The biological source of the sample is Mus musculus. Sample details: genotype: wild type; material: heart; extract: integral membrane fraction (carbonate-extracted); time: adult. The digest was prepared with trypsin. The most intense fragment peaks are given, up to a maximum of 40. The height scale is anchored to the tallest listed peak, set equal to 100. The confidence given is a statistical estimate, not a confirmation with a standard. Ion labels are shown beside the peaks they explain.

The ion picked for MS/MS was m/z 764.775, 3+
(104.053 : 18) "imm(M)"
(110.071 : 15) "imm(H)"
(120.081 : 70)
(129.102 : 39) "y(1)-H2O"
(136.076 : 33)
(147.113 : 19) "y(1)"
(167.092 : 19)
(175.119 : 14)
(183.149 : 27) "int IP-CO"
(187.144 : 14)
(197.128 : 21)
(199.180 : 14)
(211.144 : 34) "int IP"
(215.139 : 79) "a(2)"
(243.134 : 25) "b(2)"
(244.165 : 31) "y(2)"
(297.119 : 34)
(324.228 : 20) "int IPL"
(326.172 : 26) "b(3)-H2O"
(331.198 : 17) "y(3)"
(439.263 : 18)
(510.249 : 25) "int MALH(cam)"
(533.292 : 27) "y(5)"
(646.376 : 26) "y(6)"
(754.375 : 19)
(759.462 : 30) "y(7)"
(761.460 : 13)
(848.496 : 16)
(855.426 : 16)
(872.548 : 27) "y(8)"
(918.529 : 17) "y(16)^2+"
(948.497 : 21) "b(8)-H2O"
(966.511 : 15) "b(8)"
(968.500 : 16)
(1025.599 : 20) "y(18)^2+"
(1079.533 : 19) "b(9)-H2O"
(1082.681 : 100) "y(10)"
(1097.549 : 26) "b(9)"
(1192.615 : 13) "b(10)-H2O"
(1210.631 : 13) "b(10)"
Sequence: ELTLMALH(cam)MIPLILLTTSPK
Reliability: favoured
Also possible: ELTLM(cam)ALHMIPLILLTTSPK (outside chance)